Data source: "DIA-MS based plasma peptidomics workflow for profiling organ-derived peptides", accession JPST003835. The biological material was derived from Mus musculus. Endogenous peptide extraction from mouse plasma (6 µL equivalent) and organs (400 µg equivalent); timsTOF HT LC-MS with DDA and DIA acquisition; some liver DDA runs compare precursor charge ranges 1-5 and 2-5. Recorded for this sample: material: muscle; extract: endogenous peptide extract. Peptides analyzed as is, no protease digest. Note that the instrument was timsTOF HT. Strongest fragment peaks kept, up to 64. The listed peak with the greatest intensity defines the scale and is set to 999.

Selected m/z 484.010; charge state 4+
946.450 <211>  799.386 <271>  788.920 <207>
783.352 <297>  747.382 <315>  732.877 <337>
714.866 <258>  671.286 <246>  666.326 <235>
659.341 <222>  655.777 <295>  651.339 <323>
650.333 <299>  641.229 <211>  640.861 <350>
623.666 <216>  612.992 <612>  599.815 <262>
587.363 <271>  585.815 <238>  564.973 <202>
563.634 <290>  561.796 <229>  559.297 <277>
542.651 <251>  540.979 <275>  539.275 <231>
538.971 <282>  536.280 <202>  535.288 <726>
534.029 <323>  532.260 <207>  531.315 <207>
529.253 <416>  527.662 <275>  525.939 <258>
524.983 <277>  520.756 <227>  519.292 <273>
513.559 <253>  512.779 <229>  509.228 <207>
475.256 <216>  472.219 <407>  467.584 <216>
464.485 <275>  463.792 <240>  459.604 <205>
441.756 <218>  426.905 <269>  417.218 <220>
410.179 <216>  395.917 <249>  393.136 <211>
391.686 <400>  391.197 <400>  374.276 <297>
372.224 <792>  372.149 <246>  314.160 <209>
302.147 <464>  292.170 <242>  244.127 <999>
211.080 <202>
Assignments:
y2	244.127
y3	372.224
y4	535.288
y8 2+	519.292
y14 3+	563.634
b3	302.147
Candidate peptides:
1) PFGNTHNKFKLNYKPQ	90%
Calculated mass: 1932.0006 Da
Intensity explained: 19%
Bonds covered: 6 of 15
Taxon: Mus musculus
Precursor neutral mass: 1932.011 Da
Stretches of unproven order: P1-F2, N4-K8, F9-N12, P15-Q16